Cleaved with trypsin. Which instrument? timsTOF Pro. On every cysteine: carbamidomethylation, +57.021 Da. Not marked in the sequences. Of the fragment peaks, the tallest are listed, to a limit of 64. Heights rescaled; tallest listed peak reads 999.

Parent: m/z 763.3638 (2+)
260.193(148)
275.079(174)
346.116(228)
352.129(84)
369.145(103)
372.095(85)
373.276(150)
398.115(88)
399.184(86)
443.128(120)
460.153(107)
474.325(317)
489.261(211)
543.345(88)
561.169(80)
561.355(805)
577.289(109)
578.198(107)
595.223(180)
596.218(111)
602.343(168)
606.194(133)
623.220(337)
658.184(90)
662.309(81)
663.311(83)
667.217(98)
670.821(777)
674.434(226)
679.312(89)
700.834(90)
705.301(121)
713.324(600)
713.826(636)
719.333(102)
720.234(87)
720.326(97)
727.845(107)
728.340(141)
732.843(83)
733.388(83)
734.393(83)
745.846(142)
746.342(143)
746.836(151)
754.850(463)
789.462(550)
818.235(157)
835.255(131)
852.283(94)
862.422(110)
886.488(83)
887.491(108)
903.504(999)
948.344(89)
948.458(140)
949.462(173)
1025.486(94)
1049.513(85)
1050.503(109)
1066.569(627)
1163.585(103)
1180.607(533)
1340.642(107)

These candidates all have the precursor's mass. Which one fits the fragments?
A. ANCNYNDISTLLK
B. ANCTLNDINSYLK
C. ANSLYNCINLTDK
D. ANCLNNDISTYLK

A
Number of matched b and y ions: 16 for A, 6 for B, 4 for C and 6 for D.

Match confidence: 0.99
Matched peaks:
260.193: y2
275.079: int(NC)
346.116: b3
373.276: y3
443.128: b4-NH3
460.153: b4
474.325: y4
543.345: y5-H2O
561.355: y5
595.223: a5
606.194: b5-NH3
623.220: b5
662.309: y11-NH3^2
670.821: y11^2
674.434: y6
719.333: y12-NH3^2
720.234: b6-NH3
727.845: y12^2
728.340: y12^2 isotope
754.850: precursor-NH3^2
789.462: y7
835.255: b7-NH3
852.283: b7
886.488: y8-NH3
903.504: y8
948.344: b8-NH3
1066.569: y9
1163.585: y10-NH3
1180.607: y10
1340.642: y11